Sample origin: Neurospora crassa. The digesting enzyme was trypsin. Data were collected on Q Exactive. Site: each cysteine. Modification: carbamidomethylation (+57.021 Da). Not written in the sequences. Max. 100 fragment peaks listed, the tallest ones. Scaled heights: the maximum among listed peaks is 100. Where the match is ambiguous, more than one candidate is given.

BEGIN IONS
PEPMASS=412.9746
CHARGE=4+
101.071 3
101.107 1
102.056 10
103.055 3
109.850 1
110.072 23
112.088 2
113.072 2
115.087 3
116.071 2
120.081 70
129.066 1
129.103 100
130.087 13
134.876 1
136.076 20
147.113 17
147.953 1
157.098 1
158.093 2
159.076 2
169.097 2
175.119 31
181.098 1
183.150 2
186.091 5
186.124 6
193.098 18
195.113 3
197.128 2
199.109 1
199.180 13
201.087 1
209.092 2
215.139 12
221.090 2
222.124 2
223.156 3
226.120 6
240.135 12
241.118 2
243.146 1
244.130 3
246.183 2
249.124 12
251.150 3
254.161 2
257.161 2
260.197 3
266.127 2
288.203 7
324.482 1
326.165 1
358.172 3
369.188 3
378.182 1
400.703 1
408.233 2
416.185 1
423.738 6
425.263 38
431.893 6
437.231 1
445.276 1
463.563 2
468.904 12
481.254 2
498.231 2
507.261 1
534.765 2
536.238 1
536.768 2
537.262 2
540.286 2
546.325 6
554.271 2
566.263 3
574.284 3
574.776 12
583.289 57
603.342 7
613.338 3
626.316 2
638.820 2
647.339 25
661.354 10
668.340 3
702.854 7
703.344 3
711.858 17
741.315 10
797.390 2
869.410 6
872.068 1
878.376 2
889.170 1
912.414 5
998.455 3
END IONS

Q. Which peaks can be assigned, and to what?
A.
175.119 → y1 +R
288.203 → y2 +I
425.263 → y3 +H
540.286 → y4 +D
668.340 → y5 +Q
797.390 → y6 +E
912.414 → y7 +D
534.765 → y8^2 +R
583.289 → y9^2 +P
647.339 → y10^2 +K
431.893 → y10^3
711.858 → y11^2 +E
158.093 → y1-NH3
408.233 → y3-NH3
326.165 → y5-NH3^2
574.284 → y9-H2O^2
574.776 → y9-NH3^2
638.820 → y10-NH3^2
702.854 → y11-H2O^2
703.344 → y11-NH3^2
199.180 → a2
369.188 → internal-PRD
498.231 → internal-PRDE
741.315 → internal-PRDEQD
101.071 → immonium Q
101.107 → immonium K
102.056 → immonium E
110.072 → immonium H
112.088 → immonium R-NH3

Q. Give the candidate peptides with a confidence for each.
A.
* ILEKPRDEQDHIR (firm, 99%)